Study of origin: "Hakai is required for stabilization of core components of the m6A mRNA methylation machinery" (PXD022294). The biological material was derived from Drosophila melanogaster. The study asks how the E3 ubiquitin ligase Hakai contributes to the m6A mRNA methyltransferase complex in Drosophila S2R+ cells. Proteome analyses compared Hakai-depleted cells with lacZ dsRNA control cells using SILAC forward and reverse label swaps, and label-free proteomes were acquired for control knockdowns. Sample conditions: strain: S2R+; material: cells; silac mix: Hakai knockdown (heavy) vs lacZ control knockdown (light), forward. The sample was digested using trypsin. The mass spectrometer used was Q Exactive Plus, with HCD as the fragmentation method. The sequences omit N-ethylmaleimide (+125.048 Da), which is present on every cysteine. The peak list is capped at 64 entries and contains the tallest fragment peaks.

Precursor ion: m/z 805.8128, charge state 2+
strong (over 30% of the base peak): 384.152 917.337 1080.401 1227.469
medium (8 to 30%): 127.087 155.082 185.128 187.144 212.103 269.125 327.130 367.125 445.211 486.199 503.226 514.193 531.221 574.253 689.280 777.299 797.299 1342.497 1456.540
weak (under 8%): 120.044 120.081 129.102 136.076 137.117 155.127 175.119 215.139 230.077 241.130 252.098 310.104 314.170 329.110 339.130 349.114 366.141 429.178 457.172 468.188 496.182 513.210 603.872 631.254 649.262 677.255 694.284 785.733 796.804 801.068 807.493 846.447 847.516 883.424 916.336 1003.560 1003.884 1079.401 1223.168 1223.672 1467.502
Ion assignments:
120.08  immonium F
127.09  a2
136.08  immonium Y
155.08  b2
185.13  y1
212.10  internal PN
230.08  internal ND
241.13  a3
252.10  b3-NH3
269.13  b3
314.17  y2
327.13  internal PND
366.14  b4-H2O
367.13  b4-NH3
384.15  b4
445.21  y3
503.23  a5
513.21  b5-H2O
514.19  b5-NH3
531.22  b5
574.25  y4
677.26  b6-NH3
689.28  y5
694.28  b6
777.30  y11²⁺
796.80  prec-H2O²⁺
797.30  prec-NH3²⁺
917.34  y6
1080.40  y7
1227.47  y8
1342.50  y9
1456.54  y10
Best hit: GPNDFYCDEMER(+10.01) (prob. 99%)
PTMs: a heavy SILAC label on R12
Formula: C61[13C]6H93N13[15N]4O25S2
Matched intensity: 78%
Backbone bonds with an ion: 11 of 11
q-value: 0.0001